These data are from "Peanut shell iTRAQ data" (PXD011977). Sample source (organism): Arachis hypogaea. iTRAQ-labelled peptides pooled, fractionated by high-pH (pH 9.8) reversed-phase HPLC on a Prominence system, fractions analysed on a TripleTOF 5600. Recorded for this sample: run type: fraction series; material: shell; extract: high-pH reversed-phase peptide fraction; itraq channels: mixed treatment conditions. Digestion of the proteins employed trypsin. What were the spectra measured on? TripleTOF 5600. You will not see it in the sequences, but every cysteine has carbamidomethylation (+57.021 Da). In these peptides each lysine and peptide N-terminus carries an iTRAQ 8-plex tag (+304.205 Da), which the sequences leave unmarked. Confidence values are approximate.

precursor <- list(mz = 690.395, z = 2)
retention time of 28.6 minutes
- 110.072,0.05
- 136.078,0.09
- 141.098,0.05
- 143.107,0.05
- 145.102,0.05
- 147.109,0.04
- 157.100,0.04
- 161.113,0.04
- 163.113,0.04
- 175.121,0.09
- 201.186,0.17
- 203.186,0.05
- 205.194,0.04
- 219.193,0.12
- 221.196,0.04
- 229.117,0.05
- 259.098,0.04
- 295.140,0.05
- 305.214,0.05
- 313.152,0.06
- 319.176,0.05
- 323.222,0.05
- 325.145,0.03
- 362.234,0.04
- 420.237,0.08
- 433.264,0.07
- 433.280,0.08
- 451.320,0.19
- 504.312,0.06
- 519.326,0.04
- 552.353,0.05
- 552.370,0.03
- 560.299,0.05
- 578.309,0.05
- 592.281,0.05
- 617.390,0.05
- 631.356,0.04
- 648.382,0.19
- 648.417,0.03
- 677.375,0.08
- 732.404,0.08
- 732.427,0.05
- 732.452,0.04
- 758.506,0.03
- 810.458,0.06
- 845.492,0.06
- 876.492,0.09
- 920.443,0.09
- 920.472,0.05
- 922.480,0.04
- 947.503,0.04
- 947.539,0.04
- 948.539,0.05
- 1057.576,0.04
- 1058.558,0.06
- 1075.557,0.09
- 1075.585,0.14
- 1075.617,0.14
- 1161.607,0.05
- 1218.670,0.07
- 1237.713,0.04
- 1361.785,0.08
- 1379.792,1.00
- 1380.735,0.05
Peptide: QALDLFVNR - good, 90%
Share of listed intensity explained: 37%; Backbone bonds with an ion: 6 of 8; Protein match: PX domain-containing protein (Ahy_A02g005642, A0A445E7D1); Protein positions: 136-144; Species: Arachis hypogaea; Neutral mass: 1378.775 Da
Explained peaks:
175.121 → y1
648.382 → y5
876.492 → y7
947.539 → y8
433.264 → b1
504.312 → b2
617.390 → b3
732.427 → b4
845.492 → b5
631.356 → y5-NH3
1379.792 → prec
305.214 → whole tag
948.539 → y8 M+1